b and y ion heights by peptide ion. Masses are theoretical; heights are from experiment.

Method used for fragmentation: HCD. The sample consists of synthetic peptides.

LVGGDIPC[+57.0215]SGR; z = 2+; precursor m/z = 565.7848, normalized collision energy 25
213.160 | 31 b2 / 270.181 | 3 b3 / 288.632 | 2 y5++ / 442.230 | 8 b5 /
459.709 | 4 y9++ / 479.203 | 1 y4 / 509.243 | 7 y10++ / 555.314 | 9 b6 /
576.256 | 57 y5 / 689.340 | 11 y6 / 804.367 | 4 y7 / 861.388 | 6 y8 /
918.410 | 100 y9 / 1017.478 | 4 y10

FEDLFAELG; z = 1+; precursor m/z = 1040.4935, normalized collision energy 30
189.123 | 4 y2 / 277.118 | 22 b2 / 392.145 | 100 b3 / 505.229 | 32 b4 /
652.298 | 7 b5 / 723.335 | 9 b6 / 852.377 | 8 b7

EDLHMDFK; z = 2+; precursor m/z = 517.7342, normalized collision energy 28
147.113 | 17 y1 / 245.077 | 12 b2 / 294.181 | 100 y2 / 339.157 | 11 y5++ /
395.699 | 20 y6++ / 409.208 | 7 y3 / 453.213 | 7 y7++ / 495.220 | 10 b4 /
540.249 | 19 y4 / 626.260 | 4 b5 / 677.308 | 19 y5 / 741.287 | 46 b6 /
790.392 | 7 y6 / 888.356 | 5 b7 / 905.419 | 3 y7

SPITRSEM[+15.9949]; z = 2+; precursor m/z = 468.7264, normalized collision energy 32
166.053 | 31 y1 / 185.092 | 34 b2 / 298.176 | 5 b3 / 425.210 | 61 y7++ /
538.229 | 9 y4 / 555.325 | 4 b5 / 639.277 | 100 y5 / 752.361 | 81 y6 /
771.400 | 9 b7 / 849.413 | 9 y7

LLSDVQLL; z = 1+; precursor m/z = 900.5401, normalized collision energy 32
132.102 | 31 y1 / 227.175 | 77 b2 / 245.186 | 10 y2 / 314.207 | 23 b3 /
373.245 | 23 y3 / 429.234 | 100 b4 / 528.303 | 68 b5 / 656.361 | 73 b6 /
769.445 | 27 b7